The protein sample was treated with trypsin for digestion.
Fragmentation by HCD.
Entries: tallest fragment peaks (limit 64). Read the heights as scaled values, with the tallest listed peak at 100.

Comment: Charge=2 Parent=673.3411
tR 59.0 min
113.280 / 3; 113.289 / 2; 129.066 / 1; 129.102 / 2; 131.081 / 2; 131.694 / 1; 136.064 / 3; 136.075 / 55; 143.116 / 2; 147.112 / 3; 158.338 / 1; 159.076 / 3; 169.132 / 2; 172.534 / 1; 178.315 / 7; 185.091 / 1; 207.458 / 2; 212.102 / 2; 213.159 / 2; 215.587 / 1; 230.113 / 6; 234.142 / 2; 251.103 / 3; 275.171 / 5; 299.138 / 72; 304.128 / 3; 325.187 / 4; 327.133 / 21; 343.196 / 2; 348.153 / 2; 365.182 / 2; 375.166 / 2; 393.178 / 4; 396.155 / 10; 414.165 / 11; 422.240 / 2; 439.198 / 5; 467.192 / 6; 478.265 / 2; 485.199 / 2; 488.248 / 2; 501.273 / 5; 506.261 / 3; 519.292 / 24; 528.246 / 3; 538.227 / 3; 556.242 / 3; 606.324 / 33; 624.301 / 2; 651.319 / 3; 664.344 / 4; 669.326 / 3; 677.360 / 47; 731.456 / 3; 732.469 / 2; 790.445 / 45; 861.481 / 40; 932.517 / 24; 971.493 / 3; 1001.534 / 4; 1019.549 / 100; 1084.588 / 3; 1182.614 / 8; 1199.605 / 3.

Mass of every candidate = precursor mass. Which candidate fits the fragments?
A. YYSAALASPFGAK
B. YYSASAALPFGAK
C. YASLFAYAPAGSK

The answer is A. Matched b and y ions per candidate: 16 for A, 11 for B and 3 for C.

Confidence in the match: very strong
Peak identities: 147.112 = y(1) +K, 275.171 = y(3) +GA, 422.240 = y(4) +F, 519.292 = y(5) +P, 606.324 = y(6) +S, 677.360 = y(7) +A, 790.445 = y(8) +L, 861.481 = y(9) +A, 932.517 = y(10) +A, 1019.549 = y(11) +S, 1182.614 = y(12) +Y, 327.133 = b(2) +YY, 414.165 = b(3) +S, 485.199 = b(4) +A, 556.242 = b(5) +A, 669.326 = b(6) +L, 129.102 = y(1)-H2O, 1001.534 = y(11)-H2O, 501.273 = y(11)-H2O++, 396.155 = b(3)-H2O, 467.192 = b(4)-H2O, 538.227 = b(5)-H2O, 651.319 = b(6)-H2O, 299.138 = a(2), 528.246 = a(5), 129.066 = int. GA, 131.081 = int. SA-CO, 159.076 = int. SA, 185.091 = int. SP, 212.102 = int. SAA-H2O, 230.113 = int. SAA, 251.103 = int. YS, 343.196 = int. SAAL, 393.178 = int. YSAA, 136.075 = Imm-Y